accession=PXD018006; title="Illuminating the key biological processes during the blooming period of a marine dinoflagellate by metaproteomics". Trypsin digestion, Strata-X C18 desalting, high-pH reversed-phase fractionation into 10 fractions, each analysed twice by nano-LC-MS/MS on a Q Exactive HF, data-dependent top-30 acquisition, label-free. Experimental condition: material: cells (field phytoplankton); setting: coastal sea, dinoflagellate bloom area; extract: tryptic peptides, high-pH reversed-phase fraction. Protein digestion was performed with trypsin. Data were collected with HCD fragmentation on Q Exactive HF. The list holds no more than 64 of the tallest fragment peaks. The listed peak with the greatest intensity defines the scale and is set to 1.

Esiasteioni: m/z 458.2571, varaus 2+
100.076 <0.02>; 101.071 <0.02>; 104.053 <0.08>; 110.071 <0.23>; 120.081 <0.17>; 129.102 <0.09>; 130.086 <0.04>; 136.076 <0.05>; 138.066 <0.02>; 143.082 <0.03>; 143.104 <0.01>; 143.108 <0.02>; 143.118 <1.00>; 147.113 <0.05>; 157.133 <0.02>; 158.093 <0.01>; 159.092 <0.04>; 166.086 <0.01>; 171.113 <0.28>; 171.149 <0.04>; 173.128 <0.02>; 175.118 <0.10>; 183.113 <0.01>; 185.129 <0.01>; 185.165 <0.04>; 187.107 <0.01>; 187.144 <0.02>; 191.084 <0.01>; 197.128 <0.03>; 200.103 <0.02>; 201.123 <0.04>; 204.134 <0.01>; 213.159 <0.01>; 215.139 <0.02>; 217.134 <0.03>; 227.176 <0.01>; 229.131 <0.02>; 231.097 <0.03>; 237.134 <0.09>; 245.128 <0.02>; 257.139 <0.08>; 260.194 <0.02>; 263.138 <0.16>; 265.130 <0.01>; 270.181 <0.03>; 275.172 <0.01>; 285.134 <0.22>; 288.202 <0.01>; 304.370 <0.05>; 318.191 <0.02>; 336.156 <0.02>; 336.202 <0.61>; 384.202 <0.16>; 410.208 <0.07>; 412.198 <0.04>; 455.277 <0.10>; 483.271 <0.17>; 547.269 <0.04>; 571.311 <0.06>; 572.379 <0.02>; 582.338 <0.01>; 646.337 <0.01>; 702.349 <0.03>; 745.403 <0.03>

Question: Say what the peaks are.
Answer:
| m/z | ion |
|---|---|
| 110.071 | imm(H) |
| 120.081 | imm(F) |
| 143.118 | a2 |
| 166.086 | y1 |
| 171.113 | b2 |
| 237.134 | VH internal |
| 245.128 | y2-H2O |
| 257.139 | HF-CO internal |
| 263.138 | y2 |
| 270.181 | b3 |
| 285.134 | HF internal |
| 318.191 | b6-H2O(2+) |
| 336.202 | VVH internal |
| 384.202 | VHF internal |
| 410.208 | y3 |
| 483.271 | VVHF internal |
| 547.269 | y4 |
| 646.337 | y5 |
| 745.403 | y6 |

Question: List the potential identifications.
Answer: AVVVHFPF (almost certain, 99%)

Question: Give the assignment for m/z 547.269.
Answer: m/z 547.269 is identified as y4, representing the last 4 residues (HFPF), charge 1+.

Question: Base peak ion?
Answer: m/z 143.118 corresponds to a2, i.e. the first 2 residues (AV), charge 1+, minus CO.